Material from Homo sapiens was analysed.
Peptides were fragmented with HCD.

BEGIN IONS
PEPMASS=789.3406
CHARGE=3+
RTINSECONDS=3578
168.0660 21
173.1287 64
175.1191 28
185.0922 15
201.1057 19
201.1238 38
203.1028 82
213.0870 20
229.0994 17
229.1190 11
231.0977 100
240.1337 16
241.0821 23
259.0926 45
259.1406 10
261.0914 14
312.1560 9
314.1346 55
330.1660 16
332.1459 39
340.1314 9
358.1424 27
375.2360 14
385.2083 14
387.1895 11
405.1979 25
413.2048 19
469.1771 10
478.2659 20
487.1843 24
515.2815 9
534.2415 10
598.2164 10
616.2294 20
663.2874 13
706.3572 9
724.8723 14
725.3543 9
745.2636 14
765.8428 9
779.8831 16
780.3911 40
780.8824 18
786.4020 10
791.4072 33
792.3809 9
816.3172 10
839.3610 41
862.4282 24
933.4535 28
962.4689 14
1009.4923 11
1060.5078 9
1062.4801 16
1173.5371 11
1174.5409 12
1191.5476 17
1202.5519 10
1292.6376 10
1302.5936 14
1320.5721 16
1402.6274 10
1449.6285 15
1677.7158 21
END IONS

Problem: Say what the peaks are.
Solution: 173.1287: internal TV-CO, 201.1057: internal PM-CO, 201.1238: internal TV, 203.1028: y(3)^2, 213.0870: b(2)-H2O, 229.0994: internal PM, 229.1190: internal VE, 231.0977: b(2), 259.0926: y(2)-H2O, 261.0914: internal ME, 312.1560: internal ETV-H2O, 314.1346: b(3)-H2O, 330.1660: internal ETV, 332.1459: b(3), 340.1314: internal EPM-H2O, 358.1424: internal EPM, 387.1895: y(3)-H2O, 405.1979: y(3), 413.2048: b(4)-H2O, 487.1843: internal EEPM, 515.2815: internal KEEK, 534.2415: y(4), 616.2294: internal PMEEE, 663.2874: y(5), 839.3610: y(14)^2, 933.4535: y(8), 1173.5371: y(10)-H2O, 1174.5409: y(10)-H2O+i, 1191.5476: y(10), 1320.5721: y(11), 1449.6285: y(12), 1677.7158: y(14)

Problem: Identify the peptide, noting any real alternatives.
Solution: TETVEEPMEEEEAAKEEKEE (0.99)

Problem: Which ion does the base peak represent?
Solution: The peak at m/z 231.0977 is the ion b(2), which here means the first 2 residues (TE), charge 1+.

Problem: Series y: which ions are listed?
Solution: y3, y4, y5, y8, y10, y11, y12 and y14.